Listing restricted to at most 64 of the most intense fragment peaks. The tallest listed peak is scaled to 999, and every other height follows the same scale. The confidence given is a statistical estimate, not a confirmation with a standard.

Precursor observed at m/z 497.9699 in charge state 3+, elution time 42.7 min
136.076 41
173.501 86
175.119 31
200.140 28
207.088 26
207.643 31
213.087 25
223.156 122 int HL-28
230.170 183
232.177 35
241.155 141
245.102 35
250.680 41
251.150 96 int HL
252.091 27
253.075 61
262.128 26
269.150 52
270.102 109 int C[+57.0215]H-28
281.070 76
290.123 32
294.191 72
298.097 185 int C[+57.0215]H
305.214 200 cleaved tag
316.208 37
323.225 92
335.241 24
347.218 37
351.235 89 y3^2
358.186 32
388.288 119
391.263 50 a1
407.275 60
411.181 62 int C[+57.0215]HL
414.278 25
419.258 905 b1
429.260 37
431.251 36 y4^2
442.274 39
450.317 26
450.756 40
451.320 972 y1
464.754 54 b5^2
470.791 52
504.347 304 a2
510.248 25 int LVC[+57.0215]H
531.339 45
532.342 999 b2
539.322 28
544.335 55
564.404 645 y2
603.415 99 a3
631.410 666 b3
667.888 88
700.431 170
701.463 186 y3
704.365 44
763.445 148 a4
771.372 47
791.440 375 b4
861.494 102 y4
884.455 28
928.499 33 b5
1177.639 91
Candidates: {"[+304.2071]-NLVC[+57.0215]HLK[+304.2071]": "99%"}
Chemical formula: C54[13C]14H116N14[15N]4O16S
Precursor error: -0.7 ppm
Cleavages seen: 6 of 6
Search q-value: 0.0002
Order not shown by the fragments: none

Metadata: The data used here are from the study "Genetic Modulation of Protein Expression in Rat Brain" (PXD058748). The sample analysed here came from Rattus norvegicus. Recorded for this sample: material: whole brain. Protease for the digest: trypsin. Setup: Orbitrap Fusion, HCD.